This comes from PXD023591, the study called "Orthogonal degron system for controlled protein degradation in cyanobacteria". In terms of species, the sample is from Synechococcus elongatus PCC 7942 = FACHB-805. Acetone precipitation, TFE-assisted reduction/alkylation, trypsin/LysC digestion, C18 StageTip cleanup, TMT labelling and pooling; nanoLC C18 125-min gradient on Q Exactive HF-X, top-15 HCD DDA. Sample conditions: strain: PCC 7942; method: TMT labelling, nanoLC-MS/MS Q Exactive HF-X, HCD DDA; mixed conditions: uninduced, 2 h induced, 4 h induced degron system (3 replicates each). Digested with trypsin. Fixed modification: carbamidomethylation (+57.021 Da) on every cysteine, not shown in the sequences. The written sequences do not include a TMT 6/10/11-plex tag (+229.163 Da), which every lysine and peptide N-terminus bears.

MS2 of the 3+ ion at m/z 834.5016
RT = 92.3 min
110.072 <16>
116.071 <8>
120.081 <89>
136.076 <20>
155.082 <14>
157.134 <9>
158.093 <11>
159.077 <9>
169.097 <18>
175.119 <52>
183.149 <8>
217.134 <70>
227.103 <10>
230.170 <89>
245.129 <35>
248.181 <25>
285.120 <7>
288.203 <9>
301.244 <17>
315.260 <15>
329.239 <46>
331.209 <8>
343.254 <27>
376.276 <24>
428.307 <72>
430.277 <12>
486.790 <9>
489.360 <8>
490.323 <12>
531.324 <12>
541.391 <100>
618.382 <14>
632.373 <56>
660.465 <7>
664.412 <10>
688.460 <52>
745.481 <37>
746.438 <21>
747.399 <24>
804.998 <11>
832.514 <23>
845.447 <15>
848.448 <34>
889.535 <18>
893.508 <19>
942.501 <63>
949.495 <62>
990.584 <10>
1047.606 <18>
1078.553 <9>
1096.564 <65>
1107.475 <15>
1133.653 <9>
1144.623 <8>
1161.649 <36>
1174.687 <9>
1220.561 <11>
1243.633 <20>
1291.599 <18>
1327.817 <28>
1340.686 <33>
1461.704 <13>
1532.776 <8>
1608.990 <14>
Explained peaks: 376.28: y1+; 1327.82: y9+; 664.41: y9++; 1608.99: y12+; 805.00: y12++; 343.25: b1+; 490.32: b2+; 618.38: b3+; 746.44: b4+; 893.51: b5+; 1174.69: b8+; 315.26: a1+; 120.08: immonium F; 230.17: tag ion
Call: LFQQFPALPELELTLRK
ID confidence: very likely
Elemental formula: C113[13C]8H195N25[15N]2O29
Calculated mass: 2500.4823 Da
Bonds covered: 7 of 16
Protein: 7,8-dihydroneopterin aldolase (Synpcc7942_0040, Q31S97)
Location: 83-99
Species: Synechococcus elongatus
Observed mass: 2500.483 Da
Likely co-fragmented peptide: VVIFGSGTGNPFFTTDTTAALR/3 at m/z 834.45, with 175.12: y1+; 288.20: y2+; 428.31: b2+; 430.28: y4+; 531.32: y5+; 541.39: b3+; 632.37: y6+; 688.46: b4+; 745.48: b5+; 747.40: y7+; 832.51: b6+; 848.45: y8+; 889.54: b7+; 949.50: y9+; 990.58: b8+; 1047.61: b9+; 1096.56: y10+; 1161.65: b10+; 1243.63: y11+; 1340.69: y12+